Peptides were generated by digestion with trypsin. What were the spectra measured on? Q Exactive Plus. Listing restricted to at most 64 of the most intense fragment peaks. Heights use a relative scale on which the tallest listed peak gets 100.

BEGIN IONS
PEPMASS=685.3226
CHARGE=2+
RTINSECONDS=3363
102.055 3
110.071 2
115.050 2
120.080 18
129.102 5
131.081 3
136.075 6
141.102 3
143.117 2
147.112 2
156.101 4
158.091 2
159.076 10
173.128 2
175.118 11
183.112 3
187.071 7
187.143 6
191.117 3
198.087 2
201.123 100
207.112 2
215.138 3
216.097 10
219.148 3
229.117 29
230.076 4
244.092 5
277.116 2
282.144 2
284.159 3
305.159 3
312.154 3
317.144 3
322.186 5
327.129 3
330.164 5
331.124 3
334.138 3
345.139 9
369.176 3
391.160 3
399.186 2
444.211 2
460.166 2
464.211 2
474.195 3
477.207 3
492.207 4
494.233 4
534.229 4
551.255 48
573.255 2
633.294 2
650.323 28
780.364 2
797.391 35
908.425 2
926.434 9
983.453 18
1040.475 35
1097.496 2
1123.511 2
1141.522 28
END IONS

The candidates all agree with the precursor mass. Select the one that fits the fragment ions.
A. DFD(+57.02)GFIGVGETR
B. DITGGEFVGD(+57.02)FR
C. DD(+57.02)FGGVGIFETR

Selected: B, DITGGEFVGD(+57.02)FR. How many b and y ions does each candidate match? 2 for A, 13 for B and 1 for C.

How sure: strong
Explained peaks:
a_2: 201.123
y_4: 551.255
y_6: 797.391
y_9: 1040.475
b_2: 229.117
y_5: 650.323
y_10: 1141.522
imm(F): 120.080
y_8: 983.453
y_1: 175.118
internal TGG: 216.097
internal TG: 159.076
y_7: 926.434
internal TGGE: 345.139
internal GE: 187.071
internal IT-CO: 187.143
b_3: 330.164
internal GGE: 244.092
y_2: 322.186
y_4-NH3: 534.229
y_3: 494.233
internal GD(+57.02): 230.076
internal GEF: 334.138
internal IT: 215.138
y_2-NH3: 305.159
b_3-H2O: 312.154
b_4-H2O: 369.176
internal TG-CO: 131.081
internal GGEF: 391.160
imm(E): 102.055
y_3-NH3: 477.207
b_5: 444.211
internal EF: 277.116
internal GG: 115.050
y_1-NH3: 158.091
y_10-H2O: 1123.511
internal TGG-H2O: 198.087
y_5-NH3: 633.294
y_6-NH3: 780.364
y_7-H2O: 908.425